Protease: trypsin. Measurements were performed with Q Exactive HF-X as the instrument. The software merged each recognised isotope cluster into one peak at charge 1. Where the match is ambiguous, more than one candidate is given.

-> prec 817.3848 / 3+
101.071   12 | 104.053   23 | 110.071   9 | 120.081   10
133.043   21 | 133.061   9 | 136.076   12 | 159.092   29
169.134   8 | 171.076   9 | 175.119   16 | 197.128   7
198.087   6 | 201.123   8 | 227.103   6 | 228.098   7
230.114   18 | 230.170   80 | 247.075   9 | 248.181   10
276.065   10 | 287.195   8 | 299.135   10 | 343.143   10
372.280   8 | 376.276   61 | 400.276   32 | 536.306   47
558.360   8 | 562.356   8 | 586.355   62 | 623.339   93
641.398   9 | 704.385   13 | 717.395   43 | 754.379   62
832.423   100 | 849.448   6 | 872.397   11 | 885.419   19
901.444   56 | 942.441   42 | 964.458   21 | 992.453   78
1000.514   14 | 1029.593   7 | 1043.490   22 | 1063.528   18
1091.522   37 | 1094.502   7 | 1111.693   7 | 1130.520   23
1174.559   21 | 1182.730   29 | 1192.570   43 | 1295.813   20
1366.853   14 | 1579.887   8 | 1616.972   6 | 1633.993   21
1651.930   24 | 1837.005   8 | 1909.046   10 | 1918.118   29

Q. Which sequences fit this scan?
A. [TMT6plex]-GLWMDC[Carbamidomethyl]VTQSTGMMSC[Carbamidomethyl]K[TMT6plex] (99%)

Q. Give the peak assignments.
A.
Q immonium	101.071
M immonium	104.053
C(cam) immonium	133.043
W immonium	159.092
int. VT	201.123
int. TQ	230.114
cleaved tag	230.170
int. MD	247.075
int. DC[Carbamidomethyl]	276.065
b1	287.195
a2	372.280
y1	376.276
b2	400.276
y2	536.306
a3	558.360
b3	586.355
y3	623.339
b4	717.395
y4	754.379
b5	832.423
y5	885.419
y6	942.441
a6	964.458
b6	992.453
y7	1043.490
a7	1063.528
b7	1091.522
y8	1130.520
b8-H2O	1174.559
b8	1192.570

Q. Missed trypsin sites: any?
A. None present.

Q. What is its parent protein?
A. Claudin-7 (CLDN7, O95471), residues 49 to 65.

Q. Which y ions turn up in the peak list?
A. y1, y2, y3, y4, y5, y6, y7 and y8.